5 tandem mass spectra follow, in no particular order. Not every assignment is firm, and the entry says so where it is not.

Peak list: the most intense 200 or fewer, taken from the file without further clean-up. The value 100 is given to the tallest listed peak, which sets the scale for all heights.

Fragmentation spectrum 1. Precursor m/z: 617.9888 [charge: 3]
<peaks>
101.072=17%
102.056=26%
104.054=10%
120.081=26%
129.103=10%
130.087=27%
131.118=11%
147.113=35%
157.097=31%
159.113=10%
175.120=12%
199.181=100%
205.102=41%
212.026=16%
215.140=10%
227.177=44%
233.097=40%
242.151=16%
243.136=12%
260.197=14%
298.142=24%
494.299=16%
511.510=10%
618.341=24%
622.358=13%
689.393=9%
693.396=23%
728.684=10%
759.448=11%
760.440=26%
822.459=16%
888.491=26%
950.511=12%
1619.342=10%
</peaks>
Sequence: LLESVMAGTEQAQSFLK
How sure: fairly high, 90%
Chemical formula: C81H134N20O27S
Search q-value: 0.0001
Protein match: Uncharacterized protein YrhD (yrhD, O05396)
Order not fixed by the main ion series: E3-Q11, S14-F15
Explained peaks:
101.072	imm(Q)
102.056	imm(E)
104.054	imm(M)
120.081	imm(F)
129.103	y(1)-18
130.087	y(1)-17
147.113	y(1)
199.181	a(2)
215.140	int LE-28
227.177	b(2)
243.136	int LE
260.197	y(2)
494.299	y(4)
622.358	y(5)
693.396	y(6)

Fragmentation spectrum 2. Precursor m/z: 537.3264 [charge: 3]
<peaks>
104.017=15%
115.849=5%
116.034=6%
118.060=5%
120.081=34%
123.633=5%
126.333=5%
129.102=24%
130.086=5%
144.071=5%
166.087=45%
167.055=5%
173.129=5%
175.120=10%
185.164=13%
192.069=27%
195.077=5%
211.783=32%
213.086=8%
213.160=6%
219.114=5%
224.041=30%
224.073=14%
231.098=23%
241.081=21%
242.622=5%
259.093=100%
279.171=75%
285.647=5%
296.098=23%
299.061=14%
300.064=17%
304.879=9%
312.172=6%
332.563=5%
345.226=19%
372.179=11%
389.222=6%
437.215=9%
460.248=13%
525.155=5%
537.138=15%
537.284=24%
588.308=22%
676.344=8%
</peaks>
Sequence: VLKPGLLTTVQDIGR
How sure: fairly high, 90%
Chemical formula: C72H128N20O21
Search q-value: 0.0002
Protein match: 5-oxoprolinase subunit C (pxpC, Q7WY77)
Order not fixed by the main ion series: V1-L2, K3-V10, I13-G14
Explained peaks:
175.120	y(1)
185.164	a(2)
213.160	b(2)
345.226	y(3)
460.248	y(4)
588.308	y(5)

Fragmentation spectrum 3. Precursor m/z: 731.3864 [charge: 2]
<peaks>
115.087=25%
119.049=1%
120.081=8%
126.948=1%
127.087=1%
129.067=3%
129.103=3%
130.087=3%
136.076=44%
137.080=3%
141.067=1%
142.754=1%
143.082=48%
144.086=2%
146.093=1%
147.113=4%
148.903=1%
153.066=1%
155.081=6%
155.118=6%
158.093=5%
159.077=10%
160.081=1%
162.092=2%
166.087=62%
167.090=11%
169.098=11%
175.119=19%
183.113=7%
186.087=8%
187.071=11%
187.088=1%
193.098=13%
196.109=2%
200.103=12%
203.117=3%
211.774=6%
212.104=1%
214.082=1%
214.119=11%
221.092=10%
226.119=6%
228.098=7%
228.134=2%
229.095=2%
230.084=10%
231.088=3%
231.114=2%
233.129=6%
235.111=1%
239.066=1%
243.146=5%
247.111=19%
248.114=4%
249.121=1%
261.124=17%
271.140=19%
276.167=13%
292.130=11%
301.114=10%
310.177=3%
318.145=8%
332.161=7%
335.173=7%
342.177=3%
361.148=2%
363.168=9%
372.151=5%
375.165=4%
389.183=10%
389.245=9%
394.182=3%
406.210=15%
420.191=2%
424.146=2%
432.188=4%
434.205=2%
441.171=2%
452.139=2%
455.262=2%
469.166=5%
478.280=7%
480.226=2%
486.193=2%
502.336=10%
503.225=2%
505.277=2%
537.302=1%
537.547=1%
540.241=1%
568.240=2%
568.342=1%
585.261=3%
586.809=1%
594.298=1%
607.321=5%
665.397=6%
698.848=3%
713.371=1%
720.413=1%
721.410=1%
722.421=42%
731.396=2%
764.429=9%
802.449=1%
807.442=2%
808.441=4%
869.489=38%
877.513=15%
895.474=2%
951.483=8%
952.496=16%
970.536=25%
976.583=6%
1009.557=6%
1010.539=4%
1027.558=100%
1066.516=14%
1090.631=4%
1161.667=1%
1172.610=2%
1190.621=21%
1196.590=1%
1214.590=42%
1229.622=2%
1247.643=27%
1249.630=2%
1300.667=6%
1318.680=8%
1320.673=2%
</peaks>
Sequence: DANANVILNNLYK
How sure: fairly high, 90%
Chemical formula: C64H104N18O21
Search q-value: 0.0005
Protein match: DNA gyrase subunit A (gyrA, P05653)
Order not fixed by the main ion series: D1-A2, L8-N9, N10-L11
Explained peaks:
129.103	y(1)-18
130.087	y(1)-17
136.076	imm(Y)
137.080	imm(Y) 13C
147.113	y(1)
159.077	a(2)
160.081	a(2) 13C
187.071	b(2)
301.114	b(3)
310.177	y(2)
372.151	b(4)
469.166	b(5)-17
486.193	b(5)
537.302	y(4)
568.240	b(6)-17
585.261	b(6)
764.429	y(6)
877.513	y(7)
976.583	y(8)
1090.631	y(9)
1161.667	y(10)
Probably co-isolated: AAAGYGTFGYLITR, 2+, precursor 730.88. Ions: b(2) 143.082, y(1) 175.119, b(3) 214.119, b(4) 271.140, y(2) 276.167, b(5) 434.205, y(4) 502.336, y(5) 665.397, y(6) 722.421, y(7) 869.489, y(8) 970.536, y(9) 1027.558, y(10) 1190.621, y(11) 1247.643, y(12) 1318.680

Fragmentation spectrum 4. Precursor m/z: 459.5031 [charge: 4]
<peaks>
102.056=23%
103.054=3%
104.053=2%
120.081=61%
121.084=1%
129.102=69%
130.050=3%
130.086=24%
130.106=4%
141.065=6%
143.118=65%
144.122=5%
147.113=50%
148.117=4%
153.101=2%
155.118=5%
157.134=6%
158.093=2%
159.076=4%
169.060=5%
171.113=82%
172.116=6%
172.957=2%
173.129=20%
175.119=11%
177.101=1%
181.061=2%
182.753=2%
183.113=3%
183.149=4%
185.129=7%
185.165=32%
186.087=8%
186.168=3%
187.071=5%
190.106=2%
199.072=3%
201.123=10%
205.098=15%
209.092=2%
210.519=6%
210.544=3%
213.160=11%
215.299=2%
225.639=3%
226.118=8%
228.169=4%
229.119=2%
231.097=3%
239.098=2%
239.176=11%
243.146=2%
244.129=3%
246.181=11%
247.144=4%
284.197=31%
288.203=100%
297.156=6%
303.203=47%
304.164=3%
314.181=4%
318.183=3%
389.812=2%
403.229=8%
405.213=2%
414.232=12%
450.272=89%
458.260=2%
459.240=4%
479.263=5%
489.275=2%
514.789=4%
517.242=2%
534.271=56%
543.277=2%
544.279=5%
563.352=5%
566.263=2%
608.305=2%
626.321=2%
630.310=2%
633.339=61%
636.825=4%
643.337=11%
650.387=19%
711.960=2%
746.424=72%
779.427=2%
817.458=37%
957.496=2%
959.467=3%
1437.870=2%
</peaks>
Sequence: ANKTEVKDAVESIFGVK
How sure: high, 99%
Chemical formula: C81H135N21O27
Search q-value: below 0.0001
Protein match: Large ribosomal subunit protein uL23 (rplW, P42924)
Order not fixed by the main ion series: A1-N2, T4-E5, K7-A9
Explained peaks:
102.056	imm(E)
120.081	imm(F)
121.084	imm(F) 13C
129.102	y(1)-18
130.086	y(1)-17
130.106	y(1)-18 13C
147.113	y(1)
148.117	y(1) 13C
158.093	a(2)
169.060	b(2)-17
186.087	b(2)
225.639	y(4)(2+)
228.169	y(2)-18
246.181	y(2)
297.156	b(3)-17
303.203	y(3)
304.164	int FGV
314.181	b(3)
318.183	int IFG
405.213	int SIFG
414.232	int VKDA
450.272	y(4)
458.260	int KTEV
544.279	b(5)
563.352	y(5)
626.321	b(6)-17
636.825	b(12)(2+)
643.337	b(6)
650.387	y(6)
779.427	y(7)
957.496	b(9)

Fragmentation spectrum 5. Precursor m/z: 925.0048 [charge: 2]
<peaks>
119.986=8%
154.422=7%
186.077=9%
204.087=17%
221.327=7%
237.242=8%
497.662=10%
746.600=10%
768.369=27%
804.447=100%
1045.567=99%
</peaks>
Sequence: KEISKFASSLPEGTQVK
How sure: low, 60%
Explained peaks:
804.447	b(7)
1045.567	y(10)

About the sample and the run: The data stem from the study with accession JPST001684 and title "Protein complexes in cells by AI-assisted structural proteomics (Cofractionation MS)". The analysed material came from Bacillus subtilis subsp. subtilis str. 168. Protein digestion was performed with trypsin. Acquisition was done on Q Exactive.